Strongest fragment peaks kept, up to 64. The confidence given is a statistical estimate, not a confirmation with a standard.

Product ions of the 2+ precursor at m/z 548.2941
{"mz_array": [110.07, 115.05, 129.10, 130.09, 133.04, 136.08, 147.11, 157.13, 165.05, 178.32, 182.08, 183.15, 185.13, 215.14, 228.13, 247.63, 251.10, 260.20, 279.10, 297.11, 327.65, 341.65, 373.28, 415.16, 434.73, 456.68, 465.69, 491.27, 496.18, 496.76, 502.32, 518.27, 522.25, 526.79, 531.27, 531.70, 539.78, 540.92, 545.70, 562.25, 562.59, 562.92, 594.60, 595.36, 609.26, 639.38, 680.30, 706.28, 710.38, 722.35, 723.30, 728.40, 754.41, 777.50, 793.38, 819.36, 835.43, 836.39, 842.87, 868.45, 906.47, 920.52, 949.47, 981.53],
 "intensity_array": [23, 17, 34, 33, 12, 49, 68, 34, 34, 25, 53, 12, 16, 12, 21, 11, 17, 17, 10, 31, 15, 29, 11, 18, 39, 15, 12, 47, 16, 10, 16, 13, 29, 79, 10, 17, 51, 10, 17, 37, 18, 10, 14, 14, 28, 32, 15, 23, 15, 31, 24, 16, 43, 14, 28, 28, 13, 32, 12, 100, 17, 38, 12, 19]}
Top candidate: [Carbamyl]-ALNDHELIK
Confidence: 85%
Other candidates: nothing close
PTMs: carbamylation on the N-terminus | Theoretical neutral mass: 1094.5720 Da | Share of listed intensity explained: 44% | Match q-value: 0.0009 | Residues whose order the peaks leave open: none
Assigned peaks:
- y1, 147.11
- y2, 260.20
- y3, 373.28
- y4, 502.32
- y5, 639.38
- y6, 754.41
- y7, 868.45
- y7^2, 434.73
- y8, 981.53
- y8^2, 491.27
- b1, 115.05
- b2, 228.13
- b6, 723.30
- b7, 836.39
- b8, 949.47
- y1-18, 129.10
- y1-17, 130.09
- b6-17, 706.28
- b7-17, 819.36
- prec-17^2, 539.78
- int NDHE, 496.18
- immonium H, 110.07

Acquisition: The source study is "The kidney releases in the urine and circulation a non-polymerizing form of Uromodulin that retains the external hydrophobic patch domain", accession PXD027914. Proteins were proteolysed with trypsin. How were the ions fragmented? By HCD.